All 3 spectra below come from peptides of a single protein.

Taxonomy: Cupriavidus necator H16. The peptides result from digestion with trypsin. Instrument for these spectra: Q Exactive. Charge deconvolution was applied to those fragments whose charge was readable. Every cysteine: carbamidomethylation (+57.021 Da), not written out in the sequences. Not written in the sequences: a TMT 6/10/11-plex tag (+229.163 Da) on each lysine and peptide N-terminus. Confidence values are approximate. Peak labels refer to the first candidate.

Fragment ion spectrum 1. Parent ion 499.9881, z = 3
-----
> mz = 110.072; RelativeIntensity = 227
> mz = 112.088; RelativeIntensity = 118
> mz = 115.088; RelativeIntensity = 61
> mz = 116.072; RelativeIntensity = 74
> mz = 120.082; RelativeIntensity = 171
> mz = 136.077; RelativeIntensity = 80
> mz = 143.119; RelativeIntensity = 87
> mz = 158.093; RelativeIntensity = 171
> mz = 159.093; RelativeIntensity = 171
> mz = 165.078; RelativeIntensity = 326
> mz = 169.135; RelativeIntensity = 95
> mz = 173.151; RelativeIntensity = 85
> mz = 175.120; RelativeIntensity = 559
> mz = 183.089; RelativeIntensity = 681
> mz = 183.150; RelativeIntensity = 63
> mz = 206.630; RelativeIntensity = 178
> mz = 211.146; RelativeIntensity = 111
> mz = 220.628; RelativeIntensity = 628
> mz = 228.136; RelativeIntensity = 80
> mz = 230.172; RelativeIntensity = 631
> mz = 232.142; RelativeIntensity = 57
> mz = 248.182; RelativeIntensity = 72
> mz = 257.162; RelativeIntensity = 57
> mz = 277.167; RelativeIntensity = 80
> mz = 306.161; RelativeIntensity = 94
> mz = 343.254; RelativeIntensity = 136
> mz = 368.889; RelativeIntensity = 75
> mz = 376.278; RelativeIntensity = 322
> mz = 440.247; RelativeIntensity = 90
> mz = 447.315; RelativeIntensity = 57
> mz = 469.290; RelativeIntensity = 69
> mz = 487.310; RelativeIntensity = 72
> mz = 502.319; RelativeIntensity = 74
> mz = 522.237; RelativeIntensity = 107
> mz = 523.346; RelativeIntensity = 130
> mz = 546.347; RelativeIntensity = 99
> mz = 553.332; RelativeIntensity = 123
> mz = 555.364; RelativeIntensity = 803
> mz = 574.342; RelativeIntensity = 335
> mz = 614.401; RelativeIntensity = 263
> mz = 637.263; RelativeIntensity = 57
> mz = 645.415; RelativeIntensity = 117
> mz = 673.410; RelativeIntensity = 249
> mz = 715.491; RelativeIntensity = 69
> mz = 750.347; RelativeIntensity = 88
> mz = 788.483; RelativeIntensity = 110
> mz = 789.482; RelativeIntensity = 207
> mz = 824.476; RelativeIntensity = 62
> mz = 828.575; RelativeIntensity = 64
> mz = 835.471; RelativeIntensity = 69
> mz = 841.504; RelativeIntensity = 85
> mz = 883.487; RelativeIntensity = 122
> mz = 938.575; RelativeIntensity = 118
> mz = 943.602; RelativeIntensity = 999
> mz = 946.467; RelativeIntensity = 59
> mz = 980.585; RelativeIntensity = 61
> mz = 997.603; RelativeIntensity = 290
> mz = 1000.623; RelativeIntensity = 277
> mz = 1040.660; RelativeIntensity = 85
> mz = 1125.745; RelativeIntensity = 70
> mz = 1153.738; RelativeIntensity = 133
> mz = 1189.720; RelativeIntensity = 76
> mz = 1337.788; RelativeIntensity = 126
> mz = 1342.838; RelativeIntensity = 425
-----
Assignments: 175.120 = y1 +R | 232.142 = y2 +G | 555.364 = y5 +PLI | 715.491 = b3 +AGK | 828.575 = b4 +I | 943.602 = b5 +D | 1040.660 = b6 +P | 1153.738 = b7 +L | 158.093 = y1-NH3 | 1125.745 = a7 | 112.088 = immonium R-NH3 | 230.172 = tag ion
Call: AGKIDPLIGR
Reliability: 99%
Close rivals: nothing close

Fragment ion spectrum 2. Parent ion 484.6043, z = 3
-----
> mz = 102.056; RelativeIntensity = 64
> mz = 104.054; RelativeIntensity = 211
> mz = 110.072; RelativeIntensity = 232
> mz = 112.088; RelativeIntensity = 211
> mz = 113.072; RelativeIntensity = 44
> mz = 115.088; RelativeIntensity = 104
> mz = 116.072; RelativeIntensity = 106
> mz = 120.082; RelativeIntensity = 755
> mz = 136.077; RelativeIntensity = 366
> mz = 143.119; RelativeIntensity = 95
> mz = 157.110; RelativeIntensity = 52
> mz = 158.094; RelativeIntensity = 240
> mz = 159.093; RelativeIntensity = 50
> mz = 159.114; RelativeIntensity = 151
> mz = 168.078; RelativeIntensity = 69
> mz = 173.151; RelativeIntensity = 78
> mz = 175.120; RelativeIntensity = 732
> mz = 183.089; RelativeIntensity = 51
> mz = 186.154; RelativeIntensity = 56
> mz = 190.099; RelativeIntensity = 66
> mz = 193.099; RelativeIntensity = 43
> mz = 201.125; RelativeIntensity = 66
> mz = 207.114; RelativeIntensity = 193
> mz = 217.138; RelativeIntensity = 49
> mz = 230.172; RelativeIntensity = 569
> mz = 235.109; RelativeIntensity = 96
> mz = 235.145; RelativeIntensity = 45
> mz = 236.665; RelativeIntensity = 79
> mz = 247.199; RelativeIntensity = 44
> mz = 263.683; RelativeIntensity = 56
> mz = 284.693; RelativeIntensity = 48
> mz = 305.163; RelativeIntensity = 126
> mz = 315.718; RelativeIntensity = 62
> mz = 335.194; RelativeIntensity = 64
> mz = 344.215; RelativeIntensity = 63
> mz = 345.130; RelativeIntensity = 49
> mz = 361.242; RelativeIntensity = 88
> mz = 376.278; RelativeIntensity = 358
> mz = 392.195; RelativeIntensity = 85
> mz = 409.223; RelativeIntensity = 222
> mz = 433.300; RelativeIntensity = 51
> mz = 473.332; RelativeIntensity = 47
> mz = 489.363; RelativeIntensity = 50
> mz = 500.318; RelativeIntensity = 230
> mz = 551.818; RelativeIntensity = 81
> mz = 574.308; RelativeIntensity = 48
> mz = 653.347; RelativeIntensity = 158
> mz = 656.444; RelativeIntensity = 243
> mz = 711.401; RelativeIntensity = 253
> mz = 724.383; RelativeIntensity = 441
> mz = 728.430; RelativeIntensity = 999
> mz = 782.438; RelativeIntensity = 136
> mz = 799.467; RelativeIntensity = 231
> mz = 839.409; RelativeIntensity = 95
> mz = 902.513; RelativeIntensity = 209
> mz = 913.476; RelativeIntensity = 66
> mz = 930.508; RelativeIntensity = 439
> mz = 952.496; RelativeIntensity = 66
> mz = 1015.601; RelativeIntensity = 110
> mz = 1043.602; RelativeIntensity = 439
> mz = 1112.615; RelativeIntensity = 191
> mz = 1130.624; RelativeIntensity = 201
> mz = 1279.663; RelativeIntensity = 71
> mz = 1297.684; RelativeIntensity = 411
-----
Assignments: 175.120 = y1 +R | 409.223 = y3 +SF | 653.347 = y5 +MI | 724.383 = y6 +A | 839.409 = y7 +D | 952.496 = y8 +L | 344.215 = b1 +N | 500.318 = b2 +R | 728.430 = b4 +LD | 799.467 = b5 +A | 930.508 = b6 +M | 1043.602 = b7 +I | 1130.624 = b8 +S | 157.110 = y1-H2O | 158.094 = y1-NH3 | 305.163 = y2-NH3 | 392.195 = y3-NH3 | 711.401 = b4-NH3 | 782.438 = b5-NH3 | 913.476 = b6-NH3 | 1112.615 = b8-H2O | 902.513 = a6 | 1015.601 = a7 | 201.125 = int. IS | 207.114 = int. SF-CO | 235.109 = int. SF | 104.054 = immonium M | 112.088 = immonium R-NH3 | 120.082 = immonium F | 230.172 = tag ion
Call: NRLDAMISFR
Reliability: 99%
Close rivals: nothing close

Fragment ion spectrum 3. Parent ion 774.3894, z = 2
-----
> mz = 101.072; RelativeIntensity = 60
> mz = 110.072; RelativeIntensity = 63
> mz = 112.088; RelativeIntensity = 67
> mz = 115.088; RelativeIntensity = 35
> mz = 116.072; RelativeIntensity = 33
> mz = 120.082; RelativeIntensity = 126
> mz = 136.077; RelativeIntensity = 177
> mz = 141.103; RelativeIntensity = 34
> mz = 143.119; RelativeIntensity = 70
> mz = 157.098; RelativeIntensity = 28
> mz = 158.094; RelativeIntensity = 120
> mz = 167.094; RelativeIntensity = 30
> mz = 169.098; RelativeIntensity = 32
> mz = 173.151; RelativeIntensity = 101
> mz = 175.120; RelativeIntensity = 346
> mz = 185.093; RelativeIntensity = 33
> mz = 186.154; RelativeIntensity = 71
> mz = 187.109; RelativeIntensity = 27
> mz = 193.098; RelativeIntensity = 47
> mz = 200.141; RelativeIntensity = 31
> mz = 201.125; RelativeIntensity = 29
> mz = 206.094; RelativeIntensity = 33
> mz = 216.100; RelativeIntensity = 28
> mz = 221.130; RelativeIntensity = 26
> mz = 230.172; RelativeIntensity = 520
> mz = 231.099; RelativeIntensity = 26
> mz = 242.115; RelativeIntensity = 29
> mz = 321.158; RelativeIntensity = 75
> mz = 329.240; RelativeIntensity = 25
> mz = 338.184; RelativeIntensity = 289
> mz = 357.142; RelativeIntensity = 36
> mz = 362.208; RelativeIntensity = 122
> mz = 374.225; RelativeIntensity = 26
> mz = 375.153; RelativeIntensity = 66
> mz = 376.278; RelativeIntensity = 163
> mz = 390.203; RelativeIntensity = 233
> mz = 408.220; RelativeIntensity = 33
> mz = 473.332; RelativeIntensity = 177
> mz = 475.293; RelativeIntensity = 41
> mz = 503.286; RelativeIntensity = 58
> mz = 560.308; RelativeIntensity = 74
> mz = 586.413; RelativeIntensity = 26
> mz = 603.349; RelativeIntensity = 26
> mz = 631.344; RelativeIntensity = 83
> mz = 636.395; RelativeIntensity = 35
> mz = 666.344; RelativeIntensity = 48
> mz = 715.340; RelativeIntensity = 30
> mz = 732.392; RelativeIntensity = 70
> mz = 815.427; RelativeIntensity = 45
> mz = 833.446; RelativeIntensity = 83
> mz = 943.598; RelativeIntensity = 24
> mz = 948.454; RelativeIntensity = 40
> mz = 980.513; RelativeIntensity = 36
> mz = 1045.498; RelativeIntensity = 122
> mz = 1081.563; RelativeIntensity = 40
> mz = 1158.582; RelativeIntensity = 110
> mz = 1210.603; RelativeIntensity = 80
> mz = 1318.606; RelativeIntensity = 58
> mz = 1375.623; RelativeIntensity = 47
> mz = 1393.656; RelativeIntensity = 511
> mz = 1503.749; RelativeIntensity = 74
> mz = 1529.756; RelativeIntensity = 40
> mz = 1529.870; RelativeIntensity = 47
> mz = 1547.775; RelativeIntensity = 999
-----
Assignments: 175.120 = y1 +R | 338.184 = y2 +Y | 715.340 = y5 +FTE | 1045.498 = y9 | 1158.582 = y10 +I | 390.203 = b1 +C | 503.286 = b2 +I | 560.308 = b3 +G | 631.344 = b4 +A | 732.392 = b5 +T | 833.446 = b6 +T | 980.513 = b7 +F | 1081.563 = b8 +T | 1210.603 = b9 +E | 158.094 = y1-NH3 | 321.158 = y2-NH3 | 815.427 = b6-H2O | 362.208 = a1 | 475.293 = a2 | 603.349 = a4 | 1547.775 = precursor | 112.088 = immonium R-NH3 | 120.082 = immonium F | 136.077 = immonium Y | 230.172 = tag ion
Call: CIGATTFTEYR
Reliability: 99%
Close rivals: nothing close

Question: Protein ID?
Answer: ATP-dependent Clp protease ATP-binding subunit ClpA (clpA, Q0K794).

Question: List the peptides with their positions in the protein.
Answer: AGKIDPLIGR (183-192), CIGATTFTEYR (319-329), NRLDAMISFR (643-652).

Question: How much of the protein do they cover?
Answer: In residues: 31 of 764, or 4%.